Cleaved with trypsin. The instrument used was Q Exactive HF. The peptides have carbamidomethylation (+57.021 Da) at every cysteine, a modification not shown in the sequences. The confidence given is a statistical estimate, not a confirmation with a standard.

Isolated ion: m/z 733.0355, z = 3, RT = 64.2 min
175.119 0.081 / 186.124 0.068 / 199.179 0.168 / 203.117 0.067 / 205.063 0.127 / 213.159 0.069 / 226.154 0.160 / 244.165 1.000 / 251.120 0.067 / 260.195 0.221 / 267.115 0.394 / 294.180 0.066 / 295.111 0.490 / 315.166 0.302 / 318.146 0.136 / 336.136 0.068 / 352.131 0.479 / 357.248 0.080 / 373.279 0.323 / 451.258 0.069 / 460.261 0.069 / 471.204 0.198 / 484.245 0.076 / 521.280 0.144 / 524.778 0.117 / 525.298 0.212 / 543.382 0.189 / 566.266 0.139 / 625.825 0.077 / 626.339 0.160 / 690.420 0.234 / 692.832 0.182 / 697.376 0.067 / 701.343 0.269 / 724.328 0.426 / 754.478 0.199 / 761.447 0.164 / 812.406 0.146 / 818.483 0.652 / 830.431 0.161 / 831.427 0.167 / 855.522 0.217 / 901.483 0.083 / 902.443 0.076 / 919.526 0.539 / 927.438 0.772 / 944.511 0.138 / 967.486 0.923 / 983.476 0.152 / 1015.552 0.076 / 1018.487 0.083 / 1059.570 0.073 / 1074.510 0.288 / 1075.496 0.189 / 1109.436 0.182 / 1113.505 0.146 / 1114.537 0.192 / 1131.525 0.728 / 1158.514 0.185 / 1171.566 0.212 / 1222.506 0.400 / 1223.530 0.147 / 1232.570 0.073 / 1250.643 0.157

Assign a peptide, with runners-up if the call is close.
#1 KGEPLTADDFGM[+15.9949]TGAM[+15.9949]AVLLK (confidence 0.99)

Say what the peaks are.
{"b2": 186.124, "y2": 260.195, "b3": 315.166, "internal M[+15.9949]AV": 318.146, "y3": 373.279, "y9-H2O^2": 451.258, "y9^2": 460.261, "y10-H2O^2": 524.778, "b5": 525.298, "y5": 543.382, "b11^2": 566.266, "b6": 626.339, "y6": 690.420, "b7": 697.376, "y8-CH4SO": 754.478, "y7": 761.447, "b8": 812.406, "y8": 818.483, "y9-CH4SO": 855.522, "y9": 919.526, "b9": 927.438, "b10": 1074.510, "b11-H2O": 1113.505, "b11": 1131.525}
Likely interfering peptide: M[+15.9949]FGFPNHMMLPK [z=2] - y2 244.165, b2 295.111, b3 352.131, y3 357.248, y8 967.486, b9 1109.436, y10 1171.566, b10 1222.506